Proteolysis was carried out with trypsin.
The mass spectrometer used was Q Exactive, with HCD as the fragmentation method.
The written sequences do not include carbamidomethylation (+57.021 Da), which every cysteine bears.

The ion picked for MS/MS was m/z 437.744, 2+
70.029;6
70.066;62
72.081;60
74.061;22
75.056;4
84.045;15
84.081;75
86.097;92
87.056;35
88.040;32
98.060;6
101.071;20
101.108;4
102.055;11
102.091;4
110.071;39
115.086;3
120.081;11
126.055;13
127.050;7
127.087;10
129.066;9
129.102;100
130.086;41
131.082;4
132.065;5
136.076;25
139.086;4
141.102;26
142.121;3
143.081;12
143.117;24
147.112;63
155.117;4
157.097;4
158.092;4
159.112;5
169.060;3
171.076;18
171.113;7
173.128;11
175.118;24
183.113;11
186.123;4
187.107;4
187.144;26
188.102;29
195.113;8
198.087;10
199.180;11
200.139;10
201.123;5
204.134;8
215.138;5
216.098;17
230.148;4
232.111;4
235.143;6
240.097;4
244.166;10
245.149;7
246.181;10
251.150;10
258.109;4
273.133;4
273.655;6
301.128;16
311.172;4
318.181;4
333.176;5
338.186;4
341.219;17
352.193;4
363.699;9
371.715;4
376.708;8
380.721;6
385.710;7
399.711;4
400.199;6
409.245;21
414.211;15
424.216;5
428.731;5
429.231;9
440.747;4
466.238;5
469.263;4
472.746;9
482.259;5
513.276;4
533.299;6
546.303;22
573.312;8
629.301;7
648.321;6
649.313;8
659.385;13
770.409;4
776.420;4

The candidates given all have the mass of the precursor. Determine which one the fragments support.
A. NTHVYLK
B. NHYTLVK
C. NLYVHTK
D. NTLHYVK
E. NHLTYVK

NTLHYVK, listed as D. b and y ions that find a matching peak: 4 for A, 4 for B, 2 for C, 10 for D and 6 for E.

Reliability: secure
Identified fragments: 72.081 [immonium V]; 74.061 [immonium T]; 84.081 [immonium K-NH3]; 86.097 [immonium L/I]; 87.056 [a1]; 101.108 [immonium K]; 110.071 [immonium H]; 129.102 [y1-H2O]; 130.086 [y1-NH3]; 136.076 [immonium Y]; 147.112 [y1]; 188.102 [a2]; 198.087 [b2-H2O]; 216.098 [b2]; 246.181 [y2]; 273.655 [y4^2]; 311.172 [b3-H2O]; 371.715 [y6-H2O^2]; 380.721 [y6^2]; 400.199 [int(HYV)]; 409.245 [y3]; 414.211 [int(LHY)]; 428.731 [p-H2O^2]; 429.231 [p-NH3^2]; 466.238 [b4]; 546.303 [y4]; 629.301 [b5]; 659.385 [y5]